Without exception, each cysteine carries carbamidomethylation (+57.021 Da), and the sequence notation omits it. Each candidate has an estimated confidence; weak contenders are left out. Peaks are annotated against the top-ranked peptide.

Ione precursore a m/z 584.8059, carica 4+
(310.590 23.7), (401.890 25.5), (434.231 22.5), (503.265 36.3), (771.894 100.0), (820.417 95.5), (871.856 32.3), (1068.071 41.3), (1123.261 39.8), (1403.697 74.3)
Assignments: y4 = 434.231, b5 = 503.265, y16 2+ = 771.894, y17 2+ = 820.417
Suggested sequence: NPPPPPPPPPAKQGSDASAVATDK, 60%

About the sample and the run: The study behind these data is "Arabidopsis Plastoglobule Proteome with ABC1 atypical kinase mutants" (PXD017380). Material from Arabidopsis thaliana was analysed. Experimental condition: strain: Col-0; time: 2.5 weeks growth; medium: soil, 16 hour photoperiod. The proteins were cleaved with trypsin. Spectra from Q Exactive.